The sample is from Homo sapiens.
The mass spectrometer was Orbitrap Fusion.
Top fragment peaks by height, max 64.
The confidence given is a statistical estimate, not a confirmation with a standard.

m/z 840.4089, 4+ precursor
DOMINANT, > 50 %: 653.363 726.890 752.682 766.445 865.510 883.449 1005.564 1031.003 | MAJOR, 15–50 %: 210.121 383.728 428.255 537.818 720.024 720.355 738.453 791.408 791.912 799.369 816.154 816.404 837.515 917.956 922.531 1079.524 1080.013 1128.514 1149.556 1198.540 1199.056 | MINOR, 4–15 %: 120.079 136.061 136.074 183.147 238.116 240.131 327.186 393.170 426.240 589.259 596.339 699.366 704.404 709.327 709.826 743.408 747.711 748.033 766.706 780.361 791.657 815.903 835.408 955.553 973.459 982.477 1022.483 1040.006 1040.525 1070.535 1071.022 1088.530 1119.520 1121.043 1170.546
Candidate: RASLPAGLVGT[Phospho]PPES[Phospho]PSEPREDVLGFLPGPR (prob. 98%)
PTMs: phosphorylation on T11 and phosphorylation on S15
Elemental formula: C142H230N40O50P2
Precursor mass error: -2.8 ppm
Share of listed intensity explained: 74%
From protein: Paralemmin-3 (PALM3, A6NDB9)
Organism: Homo sapiens
Precursor neutral mass: 3357.606 Da
Order not shown by the fragments: R1-L4, P5-A6, P12-S15, P16-S17, P19-D22, V23-L24, G25-L27, P28-R31
What each peak is: 426.24 (y4+), 743.41 (y7+), 955.55 (y9+), 726.89 (y13++), 791.41 (y14++), 883.45 (y16++), 1128.51 (y20++), 752.68 (y20+++), 428.26 (b4+), 596.34 (b6+), 653.36 (b7+), 327.19 (b7++), 766.45 (b8+), 383.73 (b8++), 865.51 (b9+), 922.53 (b10+), 917.96 (y17-H3PO4++), 982.48 (y18-H3PO4++), 1031.00 (y19-H3PO4++), 1079.52 (y20-H3PO4++), 1119.52 (y20-H2O++), 1198.54 (y22-H3PO4++), 1005.56 (b11-H3PO4+), 738.45 (a8+), 837.52 (a9+), 815.90 (precursor-H3PO4++++), 120.08 (imm(F)), 791.91 (y14++ M+1), 816.15 (precursor-H3PO4++++ M+1), 816.40 (precursor-H3PO4++++ M+2), 1080.01 (y20-H3PO4++ M+1), 1199.06 (y22-H3PO4++ M+1)